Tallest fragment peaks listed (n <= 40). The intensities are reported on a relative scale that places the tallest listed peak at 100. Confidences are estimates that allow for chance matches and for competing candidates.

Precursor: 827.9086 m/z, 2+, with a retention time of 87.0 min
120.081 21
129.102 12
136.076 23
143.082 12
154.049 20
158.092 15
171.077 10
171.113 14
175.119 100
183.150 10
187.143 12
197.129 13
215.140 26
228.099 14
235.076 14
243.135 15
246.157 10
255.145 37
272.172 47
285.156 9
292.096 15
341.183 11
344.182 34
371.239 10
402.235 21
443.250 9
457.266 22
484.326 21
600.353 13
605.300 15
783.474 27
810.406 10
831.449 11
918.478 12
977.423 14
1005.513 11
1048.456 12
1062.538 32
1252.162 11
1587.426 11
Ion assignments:
- 175.12: y1+
- 246.16: y2+
- 831.45: y9+
- 918.48: y10+
- 1005.51: y11+
- 1062.54: y12+
- 235.08: b2+
- 292.10: b3+
- 158.09: y1-NH3+
- 171.08: b2-CH4SO+
- 228.10: b3-CH4SO+
Best hit: SM(ox)GSTLGSSGGGAMLVAR (confidence 0.90)
Modifications: oxidation on M2
Calculated monoisotopic mass: 1653.7814 Da
Precursor mass error: +12.8 ppm
Matched intensity: 32%
Bond coverage: 8 of 17
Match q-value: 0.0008

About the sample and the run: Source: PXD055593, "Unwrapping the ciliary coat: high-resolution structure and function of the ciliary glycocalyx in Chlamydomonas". In terms of species, the sample is from Chlamydomonas reinhardtii. Digested with trypsin. How were the spectra acquired? On Q Exactive HF, using HCD.